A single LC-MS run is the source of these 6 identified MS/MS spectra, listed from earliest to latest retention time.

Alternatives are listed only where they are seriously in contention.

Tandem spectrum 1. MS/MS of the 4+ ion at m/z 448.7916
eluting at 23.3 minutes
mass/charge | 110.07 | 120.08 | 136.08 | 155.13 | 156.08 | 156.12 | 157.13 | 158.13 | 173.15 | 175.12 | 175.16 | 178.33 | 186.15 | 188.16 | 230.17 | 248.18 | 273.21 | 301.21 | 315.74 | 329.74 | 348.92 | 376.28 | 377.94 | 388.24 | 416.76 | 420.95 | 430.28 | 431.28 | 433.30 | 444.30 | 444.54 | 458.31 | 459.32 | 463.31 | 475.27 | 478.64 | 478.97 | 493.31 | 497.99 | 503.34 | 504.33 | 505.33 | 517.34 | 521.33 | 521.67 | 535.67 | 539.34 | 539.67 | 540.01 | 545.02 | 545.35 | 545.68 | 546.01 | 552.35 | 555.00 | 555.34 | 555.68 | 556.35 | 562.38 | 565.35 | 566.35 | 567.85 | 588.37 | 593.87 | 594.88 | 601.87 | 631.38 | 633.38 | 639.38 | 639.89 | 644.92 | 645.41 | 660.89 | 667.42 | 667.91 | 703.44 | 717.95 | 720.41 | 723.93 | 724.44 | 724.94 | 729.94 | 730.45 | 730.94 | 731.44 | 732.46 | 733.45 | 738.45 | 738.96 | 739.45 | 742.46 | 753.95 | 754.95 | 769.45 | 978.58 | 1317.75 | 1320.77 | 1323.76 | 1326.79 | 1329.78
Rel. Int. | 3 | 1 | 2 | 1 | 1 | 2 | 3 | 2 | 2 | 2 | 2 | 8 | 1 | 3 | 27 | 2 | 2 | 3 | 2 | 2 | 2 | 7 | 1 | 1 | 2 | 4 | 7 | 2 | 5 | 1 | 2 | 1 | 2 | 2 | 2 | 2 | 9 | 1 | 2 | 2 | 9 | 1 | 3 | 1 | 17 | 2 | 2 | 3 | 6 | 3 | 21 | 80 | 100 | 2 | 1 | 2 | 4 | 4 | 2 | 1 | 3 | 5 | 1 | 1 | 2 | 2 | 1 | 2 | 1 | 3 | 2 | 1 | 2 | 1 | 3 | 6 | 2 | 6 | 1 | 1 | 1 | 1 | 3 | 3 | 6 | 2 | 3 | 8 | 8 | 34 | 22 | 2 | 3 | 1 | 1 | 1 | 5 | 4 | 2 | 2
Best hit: [TMT6plex]-AK[TMT6plex]GK[TMT6plex]SEAGK[TMT6plex]
How sure: 90%
Lower-ranked matches: none found
Precursor error: -0.9 ppm
Residues whose order the peaks leave open: none
Annotation: 230.17 tag ion; 504.33 y3; 376.28 y1; 430.28 b6^3; 720.41 y5; 433.30 y2; 567.85 y7^2; 301.21 b1; 633.38 y4; 497.99 y8^3; 273.21 a1; 329.74 b2^2; 539.34 y6^2; 644.92 b6^2

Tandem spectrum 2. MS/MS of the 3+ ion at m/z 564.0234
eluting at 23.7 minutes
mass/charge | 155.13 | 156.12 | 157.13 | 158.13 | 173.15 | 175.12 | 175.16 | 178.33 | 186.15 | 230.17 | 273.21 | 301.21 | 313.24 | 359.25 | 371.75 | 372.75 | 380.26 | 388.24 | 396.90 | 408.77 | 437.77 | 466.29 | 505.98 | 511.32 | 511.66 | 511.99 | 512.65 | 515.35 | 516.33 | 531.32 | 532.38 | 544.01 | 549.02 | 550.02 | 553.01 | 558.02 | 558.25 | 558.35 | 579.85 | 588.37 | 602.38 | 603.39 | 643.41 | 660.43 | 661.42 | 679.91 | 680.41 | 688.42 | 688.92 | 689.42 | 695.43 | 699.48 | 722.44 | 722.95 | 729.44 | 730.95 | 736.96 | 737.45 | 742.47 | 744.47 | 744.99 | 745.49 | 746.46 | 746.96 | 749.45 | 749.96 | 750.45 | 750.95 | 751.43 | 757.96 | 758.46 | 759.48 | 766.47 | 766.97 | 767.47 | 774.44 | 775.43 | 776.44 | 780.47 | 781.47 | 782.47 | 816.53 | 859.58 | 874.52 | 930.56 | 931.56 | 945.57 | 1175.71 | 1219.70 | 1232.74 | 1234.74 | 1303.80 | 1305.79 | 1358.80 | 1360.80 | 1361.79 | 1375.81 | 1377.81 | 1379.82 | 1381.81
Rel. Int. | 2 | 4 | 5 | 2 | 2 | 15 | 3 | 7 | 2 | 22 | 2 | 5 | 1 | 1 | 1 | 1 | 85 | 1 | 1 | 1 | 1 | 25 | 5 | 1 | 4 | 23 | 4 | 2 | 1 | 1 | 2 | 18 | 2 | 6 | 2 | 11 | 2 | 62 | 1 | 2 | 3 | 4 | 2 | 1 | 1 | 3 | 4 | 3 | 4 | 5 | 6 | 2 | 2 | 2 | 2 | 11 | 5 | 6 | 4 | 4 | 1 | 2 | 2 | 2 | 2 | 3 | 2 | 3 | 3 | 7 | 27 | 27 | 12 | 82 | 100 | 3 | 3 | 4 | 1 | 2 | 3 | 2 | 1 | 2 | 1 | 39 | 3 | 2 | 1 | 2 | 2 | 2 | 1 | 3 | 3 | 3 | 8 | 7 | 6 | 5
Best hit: [TMT6plex]-ASK[TMT6plex]ADVQK[TMT6plex]R
How sure: 99%
Lower-ranked matches: none found
Precursor error: -1.3 ppm
Residues whose order the peaks leave open: none
Annotation: 380.26 y4^2; 558.35 p-17^3; 931.56 b5; 758.46 b8^2; 466.29 b5^2; 230.17 tag ion; 175.12 y1; 558.02 p-18^3; 695.43 y8^2; 301.21 b1; 742.47 y4-17; 749.96 b8-17^2; 945.57 y6; 643.41 y3-17; 874.52 y5; 273.21 a1; 515.35 y2-17; 816.53 b4; 532.38 y2; 745.49 b3; 371.75 y4-17^2; 388.24 b2; 579.85 b7^2; 437.77 y5^2; 408.77 b4^2; 660.43 y3

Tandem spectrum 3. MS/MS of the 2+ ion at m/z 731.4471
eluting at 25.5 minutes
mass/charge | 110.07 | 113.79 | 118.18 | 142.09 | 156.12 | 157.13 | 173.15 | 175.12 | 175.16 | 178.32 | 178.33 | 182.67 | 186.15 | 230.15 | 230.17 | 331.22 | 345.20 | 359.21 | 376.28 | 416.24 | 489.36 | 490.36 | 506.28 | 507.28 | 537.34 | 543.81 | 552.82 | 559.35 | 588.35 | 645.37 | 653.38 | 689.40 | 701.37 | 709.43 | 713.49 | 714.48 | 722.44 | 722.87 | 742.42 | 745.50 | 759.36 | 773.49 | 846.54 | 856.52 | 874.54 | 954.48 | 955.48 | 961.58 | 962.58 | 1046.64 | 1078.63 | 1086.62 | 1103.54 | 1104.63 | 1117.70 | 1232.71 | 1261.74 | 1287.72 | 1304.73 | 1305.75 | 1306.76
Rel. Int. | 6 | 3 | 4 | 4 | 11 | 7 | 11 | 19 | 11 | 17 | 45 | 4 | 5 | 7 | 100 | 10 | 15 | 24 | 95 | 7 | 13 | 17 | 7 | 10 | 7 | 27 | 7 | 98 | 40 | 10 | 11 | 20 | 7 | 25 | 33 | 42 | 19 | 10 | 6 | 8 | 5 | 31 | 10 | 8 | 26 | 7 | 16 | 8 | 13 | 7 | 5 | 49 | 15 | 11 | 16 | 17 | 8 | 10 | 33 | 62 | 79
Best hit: [TMT6plex]-DAK[TMT6plex]TPDK[TMT6plex]
How sure: 90%
Lower-ranked matches: none found
Precursor error: -0.7 ppm
Residues whose order the peaks leave open: P5-D6
Annotation: 230.17 tag ion; 559.35 y6^2; 376.28 y1; 1086.62 b6; 588.35 y3; 773.49 b3; 543.81 b6^2; 874.54 b4; 689.40 y4; 722.44 p-18^2; 1117.70 y6; 345.20 b1; 846.54 a4; 745.50 a3; 856.52 b4-18; 416.24 b2

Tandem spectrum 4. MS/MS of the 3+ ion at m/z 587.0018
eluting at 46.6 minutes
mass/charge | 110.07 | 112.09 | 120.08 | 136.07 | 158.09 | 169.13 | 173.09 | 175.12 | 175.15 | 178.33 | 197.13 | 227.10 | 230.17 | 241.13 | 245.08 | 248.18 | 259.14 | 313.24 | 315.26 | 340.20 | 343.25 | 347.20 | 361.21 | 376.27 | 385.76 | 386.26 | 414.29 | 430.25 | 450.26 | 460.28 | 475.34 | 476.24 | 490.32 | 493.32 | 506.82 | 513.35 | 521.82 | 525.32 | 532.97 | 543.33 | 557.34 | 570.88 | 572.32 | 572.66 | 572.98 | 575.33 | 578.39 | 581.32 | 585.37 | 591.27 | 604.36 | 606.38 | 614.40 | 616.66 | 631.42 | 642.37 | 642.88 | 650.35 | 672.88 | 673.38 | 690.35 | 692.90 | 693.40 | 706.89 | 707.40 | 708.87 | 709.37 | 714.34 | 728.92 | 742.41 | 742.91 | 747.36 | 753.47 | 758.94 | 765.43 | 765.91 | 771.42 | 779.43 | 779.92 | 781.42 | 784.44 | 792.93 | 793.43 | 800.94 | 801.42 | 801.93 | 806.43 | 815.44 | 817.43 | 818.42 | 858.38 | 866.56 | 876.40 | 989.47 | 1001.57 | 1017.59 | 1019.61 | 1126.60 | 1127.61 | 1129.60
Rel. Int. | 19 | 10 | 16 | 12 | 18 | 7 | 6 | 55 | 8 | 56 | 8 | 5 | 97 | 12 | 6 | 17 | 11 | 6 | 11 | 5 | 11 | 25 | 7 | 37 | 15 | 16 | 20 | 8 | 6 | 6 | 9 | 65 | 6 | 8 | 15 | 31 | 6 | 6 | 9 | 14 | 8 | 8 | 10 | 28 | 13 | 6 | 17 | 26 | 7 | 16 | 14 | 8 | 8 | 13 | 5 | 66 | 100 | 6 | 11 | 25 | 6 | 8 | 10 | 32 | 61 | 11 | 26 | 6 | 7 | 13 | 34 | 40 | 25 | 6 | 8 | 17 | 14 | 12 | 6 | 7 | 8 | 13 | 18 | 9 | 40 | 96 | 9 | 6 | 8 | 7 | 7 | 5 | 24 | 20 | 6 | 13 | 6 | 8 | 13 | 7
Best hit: [TMT6plex]-LAVTRLEGVDEATR
How sure: 99%
Lower-ranked matches: none found
Precursor error: -0.2 ppm
Residues whose order the peaks leave open: G8-V9
Annotation: 642.88 b10^2 iso1; 230.17 tag ion; 642.37 b10^2; 476.24 y4; 175.12 y1; 747.36 y7; 706.89 b11^2; 513.35 b3; 581.32 p-17^3; 347.20 y3; 753.47 b5-17; 876.40 y8; 414.29 b2; 989.47 y9; 793.43 b13^2 iso1; 158.09 y1-17; 591.27 y5; 385.76 b5^2; 506.82 b7^2; 742.41 b12^2; 792.93 b13^2; 259.14 y2-17; 343.25 b1; 315.26 a1; 708.87 y13^2; 112.09 R-17 immonium; 614.40 b4; 858.38 y8-18; 866.56 b6-17

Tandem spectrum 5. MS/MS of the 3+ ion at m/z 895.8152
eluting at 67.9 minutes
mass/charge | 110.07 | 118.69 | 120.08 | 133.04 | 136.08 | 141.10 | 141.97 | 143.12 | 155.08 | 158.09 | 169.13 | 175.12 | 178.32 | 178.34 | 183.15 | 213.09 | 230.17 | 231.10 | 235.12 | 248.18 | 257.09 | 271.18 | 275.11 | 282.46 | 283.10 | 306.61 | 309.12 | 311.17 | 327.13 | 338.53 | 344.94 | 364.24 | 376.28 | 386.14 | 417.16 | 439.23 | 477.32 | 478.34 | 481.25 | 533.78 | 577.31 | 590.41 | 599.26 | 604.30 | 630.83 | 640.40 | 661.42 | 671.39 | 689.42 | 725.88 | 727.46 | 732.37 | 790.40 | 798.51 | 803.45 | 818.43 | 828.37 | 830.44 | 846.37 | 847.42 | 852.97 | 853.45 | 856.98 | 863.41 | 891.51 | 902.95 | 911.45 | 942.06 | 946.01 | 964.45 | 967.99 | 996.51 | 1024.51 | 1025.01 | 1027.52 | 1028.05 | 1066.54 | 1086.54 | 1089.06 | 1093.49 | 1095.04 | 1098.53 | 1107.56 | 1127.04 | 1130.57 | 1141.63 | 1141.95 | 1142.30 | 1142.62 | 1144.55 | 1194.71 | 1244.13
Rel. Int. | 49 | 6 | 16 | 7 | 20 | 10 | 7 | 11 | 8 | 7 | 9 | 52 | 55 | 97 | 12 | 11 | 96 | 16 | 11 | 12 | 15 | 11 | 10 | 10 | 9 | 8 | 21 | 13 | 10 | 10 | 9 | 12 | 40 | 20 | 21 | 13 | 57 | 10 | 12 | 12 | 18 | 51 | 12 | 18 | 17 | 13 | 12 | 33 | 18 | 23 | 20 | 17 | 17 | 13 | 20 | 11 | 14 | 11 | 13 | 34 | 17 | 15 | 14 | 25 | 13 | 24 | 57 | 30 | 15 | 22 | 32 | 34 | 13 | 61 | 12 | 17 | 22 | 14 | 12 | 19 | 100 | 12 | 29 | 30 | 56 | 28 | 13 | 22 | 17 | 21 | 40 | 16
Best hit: [Acetyl]-MTEADVNPK[TMT6plex]AYPLADAHLTK[TMT6plex]
How sure: 90%
Lower-ranked matches: none found
Precursor error: -0.4 ppm
Residues whose order the peaks leave open: M1-T2, A4-N7, P8-Y11, P12-D15
Annotation: 230.17 tag ion; 477.32 y2; 590.41 y3; 110.07 H immonium; 376.28 y1; 1194.71 y9; 942.06 y13^2; 1141.63 y17^2; 136.08 Y immonium; 386.14 b3-18; 727.46 y4; 257.09 b2-18; 798.51 y5; 364.24 y4^2; 275.11 b2

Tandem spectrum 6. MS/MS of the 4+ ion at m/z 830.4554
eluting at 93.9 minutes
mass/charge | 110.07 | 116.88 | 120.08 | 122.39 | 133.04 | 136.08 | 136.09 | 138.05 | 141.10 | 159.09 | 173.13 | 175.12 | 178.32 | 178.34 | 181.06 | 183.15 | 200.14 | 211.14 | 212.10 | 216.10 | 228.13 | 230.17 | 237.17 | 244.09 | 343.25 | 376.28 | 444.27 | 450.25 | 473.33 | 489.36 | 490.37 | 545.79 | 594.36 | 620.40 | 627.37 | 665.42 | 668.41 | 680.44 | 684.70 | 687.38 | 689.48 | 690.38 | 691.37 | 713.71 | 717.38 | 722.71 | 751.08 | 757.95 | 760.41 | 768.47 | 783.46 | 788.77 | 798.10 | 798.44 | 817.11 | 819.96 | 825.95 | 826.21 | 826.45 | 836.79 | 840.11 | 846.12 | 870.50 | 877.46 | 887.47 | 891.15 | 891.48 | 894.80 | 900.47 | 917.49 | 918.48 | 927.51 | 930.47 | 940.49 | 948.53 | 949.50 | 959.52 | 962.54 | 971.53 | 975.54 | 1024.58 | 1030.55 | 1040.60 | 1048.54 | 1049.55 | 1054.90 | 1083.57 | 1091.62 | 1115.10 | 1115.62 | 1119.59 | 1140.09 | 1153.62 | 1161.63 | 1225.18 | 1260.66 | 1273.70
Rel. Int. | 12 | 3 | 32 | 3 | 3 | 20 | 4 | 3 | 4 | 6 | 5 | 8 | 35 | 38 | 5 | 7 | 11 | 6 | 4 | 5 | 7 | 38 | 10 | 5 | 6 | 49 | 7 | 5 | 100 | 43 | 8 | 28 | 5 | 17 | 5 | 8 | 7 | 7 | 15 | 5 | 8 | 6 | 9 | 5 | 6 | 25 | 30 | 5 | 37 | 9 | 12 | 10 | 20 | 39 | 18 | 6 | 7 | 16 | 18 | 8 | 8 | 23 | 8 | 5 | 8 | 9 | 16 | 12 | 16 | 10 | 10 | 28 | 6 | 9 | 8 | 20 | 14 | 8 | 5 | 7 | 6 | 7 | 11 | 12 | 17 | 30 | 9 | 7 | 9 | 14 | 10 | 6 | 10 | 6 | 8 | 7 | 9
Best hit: [TMT6plex]-VDVFREDLC[Carbamidomethyl]TK[TMT6plex]TENLLGSYFPK[TMT6plex]
How sure: 99%
Lower-ranked matches: none found
Precursor error: -0.4 ppm
Residues whose order the peaks leave open: V1-D2, V3-E6, L8-E13
Annotation: 473.33 y2; 376.28 y1; 798.44 b16^3 iso1; 230.17 tag ion; 760.41 b15^3; 120.08 F immonium; 927.51 y6; 545.79 b7^2; 722.71 b14^3; 846.12 b18^3; 949.50 b20^3; 136.08 Y immonium; 798.10 b16^3; 826.45 p-17^4 iso1; 817.11 b17^3; 620.40 y3; 900.47 b19^3; 826.21 p-17^4; 684.70 b13^3; 783.46 y4; 1040.60 y7; 200.14 int(NL-28); 237.17 y2^2; 1083.57 b14^2; 870.50 y5; 1225.18 b17^2; 444.27 b2; 825.95 p-18^4; 228.13 int(NL); 975.54 b6; 1140.09 b15^2; 690.38 y10-17^2; 216.10 int(EN-28); 244.09 int(EN); 133.04 C(cam) immonium

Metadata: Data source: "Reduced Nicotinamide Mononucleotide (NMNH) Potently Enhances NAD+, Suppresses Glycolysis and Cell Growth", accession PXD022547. This sample is of Homo sapiens origin. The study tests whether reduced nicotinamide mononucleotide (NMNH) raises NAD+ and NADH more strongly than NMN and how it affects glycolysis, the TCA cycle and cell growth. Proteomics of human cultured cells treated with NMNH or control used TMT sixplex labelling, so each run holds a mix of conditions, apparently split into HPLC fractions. Sample details: material: cultured cells. Proteolytic enzyme: trypsin. Spectra from Orbitrap Fusion Lumos, fragmentation method HCD.